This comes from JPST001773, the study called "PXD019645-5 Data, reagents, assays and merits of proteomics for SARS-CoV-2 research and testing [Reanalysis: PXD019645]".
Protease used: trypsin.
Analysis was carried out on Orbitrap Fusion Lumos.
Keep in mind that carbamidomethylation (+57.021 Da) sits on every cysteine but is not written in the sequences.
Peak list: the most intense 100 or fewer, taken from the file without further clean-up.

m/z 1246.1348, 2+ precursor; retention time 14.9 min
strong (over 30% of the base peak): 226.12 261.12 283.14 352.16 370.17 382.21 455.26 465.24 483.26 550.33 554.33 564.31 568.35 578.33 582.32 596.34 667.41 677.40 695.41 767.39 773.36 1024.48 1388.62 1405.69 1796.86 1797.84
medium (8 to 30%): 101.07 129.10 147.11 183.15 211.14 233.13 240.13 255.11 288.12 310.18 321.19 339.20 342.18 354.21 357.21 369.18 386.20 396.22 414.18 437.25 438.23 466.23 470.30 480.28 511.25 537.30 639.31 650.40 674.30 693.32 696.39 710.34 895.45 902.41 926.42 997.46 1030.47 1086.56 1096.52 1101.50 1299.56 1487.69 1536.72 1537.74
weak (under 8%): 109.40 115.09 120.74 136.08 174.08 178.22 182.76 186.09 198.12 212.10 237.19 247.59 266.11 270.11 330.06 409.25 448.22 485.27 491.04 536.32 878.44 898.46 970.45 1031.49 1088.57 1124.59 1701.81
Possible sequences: {"LPQGSLVPYMPNAVEQASEAVYK": "99%"}
PTMs: none
Neutral mass: 2490.255 Da
Marked peaks:
101.07	immonium Q
129.10	y(1)-H2O
136.08	immonium Y
147.11	y(1)
183.15	a(2)
211.14	b(2)
270.11	internal ASE-H2O
283.14	internal PQG
288.12	internal ASE
310.18	y(2)
321.19	b(3)-H2O
339.20	b(3)
357.21	internal GSLV
370.17	internal PQGS
382.21	internal PNAV
386.20	internal QGSL
396.22	b(4)
409.25	y(3)
414.18	internal MPNA
455.26	a(5)
465.24	b(5)-H2O
466.23	b(5)-NH3
480.28	y(4)
483.26	b(5)
511.25	internal PNAVE
568.35	a(6)
578.33	b(6)-H2O
582.32	internal PQGSLV
596.34	b(6)
639.31	internal PNAVEQ
667.41	a(7)
674.30	internal PYMPNA
677.40	b(7)-H2O
695.41	b(7)
767.39	y(7)
895.45	y(8)
1024.48	y(9)
1086.56	b(10)
1405.69	y(13)
1796.86	y(16)